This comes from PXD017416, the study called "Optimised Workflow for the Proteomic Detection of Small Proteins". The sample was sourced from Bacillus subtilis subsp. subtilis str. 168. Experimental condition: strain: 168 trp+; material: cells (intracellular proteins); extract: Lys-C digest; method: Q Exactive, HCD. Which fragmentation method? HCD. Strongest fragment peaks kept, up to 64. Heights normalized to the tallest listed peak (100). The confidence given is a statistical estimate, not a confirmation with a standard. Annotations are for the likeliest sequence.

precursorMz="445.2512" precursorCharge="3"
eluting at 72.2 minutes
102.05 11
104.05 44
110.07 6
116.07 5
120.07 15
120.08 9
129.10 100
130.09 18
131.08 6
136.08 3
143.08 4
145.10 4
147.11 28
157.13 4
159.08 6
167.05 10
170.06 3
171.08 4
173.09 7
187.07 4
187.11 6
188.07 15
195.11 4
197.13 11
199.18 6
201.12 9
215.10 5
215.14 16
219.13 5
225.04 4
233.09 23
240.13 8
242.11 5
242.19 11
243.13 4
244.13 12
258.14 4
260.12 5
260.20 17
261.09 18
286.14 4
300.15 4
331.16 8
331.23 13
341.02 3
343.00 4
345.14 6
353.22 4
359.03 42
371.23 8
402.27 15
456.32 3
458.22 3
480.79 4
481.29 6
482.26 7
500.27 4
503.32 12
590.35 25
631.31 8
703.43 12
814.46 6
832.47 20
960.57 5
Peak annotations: 147.11 y1 +K | 260.20 y2 +L | 331.23 y3 +A | 402.27 y4 +A | 503.32 y5 +T | 590.35 y6 +S | 703.43 y7 +I | 832.47 y8 +E | 960.57 y9 +K | 480.79 y9++ | 261.09 b2 +ME | 631.31 b5 +IKE | 129.10 y1-H2O | 130.09 y1-NH3 | 242.19 y2-H2O | 814.46 y8-H2O | 458.22 b8-NH3++ | 233.09 a2 | 242.11 int. STA-H2O | 244.13 int. TAA | 260.12 int. STA | 331.16 int. STAA | 353.22 int. EIK-H2O | 371.23 int. EIK | 500.27 int. EIKE | 102.05 imm(E) | 104.05 imm(M)
Putative peptide: MEIKEISTAALK (confidence 0.99)
Mods: none
Precursor error: -0.4 ppm
Measured neutral mass: 1332.732 Da
Order not shown by the fragments: M1-E2